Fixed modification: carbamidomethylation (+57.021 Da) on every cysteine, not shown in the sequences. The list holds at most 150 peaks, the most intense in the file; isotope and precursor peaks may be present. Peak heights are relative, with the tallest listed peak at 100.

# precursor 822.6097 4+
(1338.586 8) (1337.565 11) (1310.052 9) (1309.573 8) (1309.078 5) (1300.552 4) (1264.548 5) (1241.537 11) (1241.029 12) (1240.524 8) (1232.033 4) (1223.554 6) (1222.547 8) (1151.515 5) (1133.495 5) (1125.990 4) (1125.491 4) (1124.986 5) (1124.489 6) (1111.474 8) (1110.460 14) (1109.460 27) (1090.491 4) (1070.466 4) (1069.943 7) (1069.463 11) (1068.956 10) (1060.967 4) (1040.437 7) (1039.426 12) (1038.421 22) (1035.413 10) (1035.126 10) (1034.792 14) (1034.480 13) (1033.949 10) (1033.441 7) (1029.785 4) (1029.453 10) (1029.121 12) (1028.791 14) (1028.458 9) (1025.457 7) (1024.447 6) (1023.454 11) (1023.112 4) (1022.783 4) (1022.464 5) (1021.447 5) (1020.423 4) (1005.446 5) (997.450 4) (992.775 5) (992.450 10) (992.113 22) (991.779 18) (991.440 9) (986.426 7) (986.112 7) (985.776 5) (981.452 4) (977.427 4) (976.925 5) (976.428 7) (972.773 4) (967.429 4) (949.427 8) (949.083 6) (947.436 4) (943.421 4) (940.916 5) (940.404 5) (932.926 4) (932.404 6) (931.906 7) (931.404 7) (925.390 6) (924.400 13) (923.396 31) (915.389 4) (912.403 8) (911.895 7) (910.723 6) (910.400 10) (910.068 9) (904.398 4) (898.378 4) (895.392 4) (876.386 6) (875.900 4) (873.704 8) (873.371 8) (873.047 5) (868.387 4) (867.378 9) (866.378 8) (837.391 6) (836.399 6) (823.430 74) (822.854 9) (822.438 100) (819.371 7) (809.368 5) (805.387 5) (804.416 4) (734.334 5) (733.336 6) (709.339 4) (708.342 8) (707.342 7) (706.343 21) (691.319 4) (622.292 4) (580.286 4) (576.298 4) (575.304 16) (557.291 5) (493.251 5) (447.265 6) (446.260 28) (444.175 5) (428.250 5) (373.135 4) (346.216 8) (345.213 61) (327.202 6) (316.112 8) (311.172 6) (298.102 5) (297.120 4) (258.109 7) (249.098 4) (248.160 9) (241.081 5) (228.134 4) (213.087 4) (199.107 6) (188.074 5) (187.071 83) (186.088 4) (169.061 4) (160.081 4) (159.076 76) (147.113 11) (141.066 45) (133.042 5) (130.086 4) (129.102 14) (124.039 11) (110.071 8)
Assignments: 147.11 [y1 +K]; 248.16 [y2 +T]; 345.21 [y3 +P]; 446.26 [y4 +T]; 575.30 [y5 +E]; 706.34 [y6 +M]; 866.38 [y7 +C]; 923.40 [y8 +G]; 1038.42 [y9 +D]; 1109.46 [y10 +A]; 1222.55 [y11 +I]; 1337.57 [y12 +D]; 733.34 [y13++ +K]; 976.43 [y17++]; 1068.96 [y19++ +GQ]; 1240.52 [y22++ +SQQ]; 1309.08 [y23++ +H]; 873.05 [y23+++]; 991.44 [y27+++]; 187.07 [b2 +GE]; 316.11 [b3 +E]; 373.14 [b4 +G]; 444.18 [b5 +A]; 895.39 [b9]; 1023.45 [b10 +Q]; 1151.52 [b11 +Q]; 911.90 [b17++]; 1033.44 [b19++ +KD]; 129.10 [y1-H2O]; 130.09 [y1-NH3]; 327.20 [y3-H2O]; 428.25 [y4-H2O]; 557.29 [y5-H2O]; 1020.42 [y9-H2O]; 1124.49 [y20-NH3++]; 1232.03 [y22-NH3++]; 1300.55 [y23-NH3++]; 169.06 [b2-H2O]; 298.10 [b3-H2O]; 1005.45 [b10-H2O]; 1133.50 [b11-H2O]; 967.43 [b18-NH3++]; 159.08 [a2]; 186.09 [internal QG]; 199.11 [internal TP]; 228.13 [internal VQ]; 258.11 [internal QE]; 110.07 [imm. H]; 133.04 [imm. C(cam)]; 160.08 [a2 isotope]; 188.07 [b2 isotope]; 346.22 [y3 isotope]; 447.27 [y4 isotope]; 707.34 [y6 isotope]; 867.38 [y7 isotope]; 868.39 [y7 2nd isotope]; 912.40 [b17++ isotope]; 924.40 [y8 isotope]; 976.93 [y17++ isotope]; 977.43 [y17++ 2nd isotope]; 991.78 [y27+++ isotope]; 992.11 [y27+++ 2nd isotope]; 992.45 [y27+++ 3rd isotope]; 1033.95 [b19++ isotope]; 1039.43 [y9 isotope]; 1040.44 [y9 2nd isotope]; 1069.46 [y19++ isotope]; 1110.46 [y10 isotope]; 1124.99 [y20-NH3++ isotope]; 1125.49 [y20-NH3++ 2nd isotope]; 1125.99 [y20-NH3++ 3rd isotope]; 1223.55 [y11 isotope]; 1241.03 [y22++ isotope]; 1241.54 [y22++ 2nd isotope]; 1309.57 [y23++ isotope]
Proposed sequence: GEEGAVQHSQQGQENQDKDIADGCMETPTK
Match confidence: 99%
Modifications: only the fixed ones
Molecular formula: C130H207N41O55S2
Monoisotopic mass: 3286.4103 Da
Explained intensity: 56%
Bonds covered: 23 of 29
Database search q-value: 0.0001
Observed mass: 3286.410 Da
Order taken from the database: G1-E2, V6-Q7, G12-Q13, E14-D17

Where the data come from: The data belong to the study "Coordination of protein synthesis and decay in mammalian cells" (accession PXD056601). The sample under study is from Mus musculus. The peptides come from proteins digested with trypsin. These are HCD spectra acquired on Orbitrap Exploris 480.